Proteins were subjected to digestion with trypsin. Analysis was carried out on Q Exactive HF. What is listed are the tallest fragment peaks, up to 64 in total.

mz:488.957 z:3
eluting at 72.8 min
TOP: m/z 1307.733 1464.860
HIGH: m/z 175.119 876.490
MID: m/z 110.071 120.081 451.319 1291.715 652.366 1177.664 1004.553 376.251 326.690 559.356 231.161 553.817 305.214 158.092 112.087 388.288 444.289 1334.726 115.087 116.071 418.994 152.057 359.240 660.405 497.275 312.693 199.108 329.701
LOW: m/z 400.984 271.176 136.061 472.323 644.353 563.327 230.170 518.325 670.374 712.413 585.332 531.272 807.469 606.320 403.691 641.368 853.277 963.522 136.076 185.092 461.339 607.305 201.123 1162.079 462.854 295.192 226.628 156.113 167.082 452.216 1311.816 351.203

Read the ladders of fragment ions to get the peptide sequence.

For precursor m/z 488.957 and charge 3+: neutral mass 1463.849 Da.

Reading the y ions from the C-terminus, with water plus a proton (19.018) as the start:
y1 175.119: +156.101 = R
y3 359.240: +184.121 = a gap that could be A + L/I
y4 472.323: +113.083 = L/I
y5 559.356: +87.033 = S
y6 660.405: +101.049 = T
y7 807.469: +147.064 = F
y8 876.490: +69.021 = S(-18.01)
y9 1004.553: +128.063 = Q
Delta (MH+ - last y): 460.30 = R with the terminal +304.21

What the steps support is [TMTpro]-RQS[Dehydrated]FTSL[gap 184.121]R; they leave the rest open. L stands for leucine or isoleucine, which have the same mass.

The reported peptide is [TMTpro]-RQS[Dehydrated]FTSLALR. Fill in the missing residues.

184.121 Da is AL, whose residues add up to 184.121.
Calculated mass 1463.853 Da; observed 1463.849 Da.

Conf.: 90%
Peaks accounted for:
ion	m/z
Imm-R-17	112.09
Imm-F	120.08
y1-17	158.09
y1	175.12
b1(2+)	231.16
y2-17	271.18
b2(2+)	295.19
tag ion	305.21
b3(2+)	329.70
y3	359.24
y4	472.32
b6(2+)	497.28
b7(2+)	553.82
y5	559.36
b3-17	641.37
y6	660.41
y7	807.47
y8	876.49
y9	1004.55
b8	1177.66
parent	1464.86